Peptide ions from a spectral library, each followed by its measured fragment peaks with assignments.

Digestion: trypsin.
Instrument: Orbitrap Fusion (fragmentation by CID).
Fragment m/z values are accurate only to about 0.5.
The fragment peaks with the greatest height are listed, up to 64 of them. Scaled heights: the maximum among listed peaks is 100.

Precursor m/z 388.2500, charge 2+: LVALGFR
• 136.3 — 1
• 147.1 — 2
• 175.0 — 2
• 185.2 — 22 = a2
• 199.2 — 3
• 213.1 — 33 = b2
• 214.1 — 5
• 225.4 — 1
• 242.0 — 1
• 265.1 — 1
• 276.1 — 2
• 284.2 — 9 = b3
• 285.2 — 2
• 289.2 — 1
• 297.1 — 6
• 331.5 — 2
• 340.2 — 2
• 342.6 — 1
• 351.4 — 2
• 353.2 — 2
• 358.0 — 1
• 359.2 — 5
• 361.5 — 2
• 364.9 — 2
• 365.9 — 2
• 366.8 — 3
• 367.4 — 2
• 368.2 — 2
• 369.5 — 10
• 370.2 — 9
• 371.3 — 100
• 372.2 — 5
• 373.9 — 47
• 375.1 — 4
• 377.2 — 3
• 378.0 — 2
• 379.3 — 28
• 380.3 — 6
• 397.3 — 5 = b4
• 402.5 — 2
• 416.9 — 2
• 425.4 — 5
• 426.2 — 2
• 438.3 — 2
• 447.3 — 2
• 453.1 — 1
• 459.6 — 1
• 465.8 — 1
• 469.2 — 3
• 473.8 — 3
• 478.6 — 1
• 482.1 — 3
• 486.2 — 1
• 492.3 — 8 = y4
• 503.8 — 8
• 504.8 — 2
• 518.8 — 1
• 531.6 — 3
• 532.5 — 2
• 547.0 — 2
• 562.4 — 1
• 563.4 — 96 = y5
• 564.3 — 26 = y5 M+1
• 593.4 — 5
Certainty: very strong, 98%